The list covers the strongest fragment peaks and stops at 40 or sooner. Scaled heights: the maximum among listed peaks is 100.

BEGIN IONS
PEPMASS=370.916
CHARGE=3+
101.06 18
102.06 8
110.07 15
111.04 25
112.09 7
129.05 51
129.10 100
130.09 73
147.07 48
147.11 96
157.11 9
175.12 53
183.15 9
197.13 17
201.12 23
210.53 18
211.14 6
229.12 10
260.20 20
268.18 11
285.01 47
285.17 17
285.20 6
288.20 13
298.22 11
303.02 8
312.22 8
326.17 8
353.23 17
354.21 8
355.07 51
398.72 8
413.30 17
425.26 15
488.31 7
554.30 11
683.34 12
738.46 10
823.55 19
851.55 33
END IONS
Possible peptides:
  RKKPLDIIK (very strong, 99%)
PTMs: none
Elemental formula: C51H95N15O12
Share of listed intensity explained: 44%
Bonds covered: 6 of 8
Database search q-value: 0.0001
Protein: Carboxypeptidase 1 (ypwA, P50848)
Location: 467-475
Species: Bacillus subtilis
Fragment annotation: Imm-R-NH3 112.09; y1-H2O 129.10; y1-NH3 130.09; y1 147.11; y2 260.20; b2-NH3 268.18; b2 285.20; b5(2+) 312.22; internal PLD 326.17; b3 413.30; y4 488.31; b6 738.46; a7 823.55; b7 851.55

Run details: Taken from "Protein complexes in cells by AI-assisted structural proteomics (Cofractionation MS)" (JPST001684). Sampled organism(s): Bacillus subtilis subsp. subtilis str. 168. Recorded for this sample: strain: 168. The proteins were cleaved with trypsin. The spectra were recorded on Q Exactive.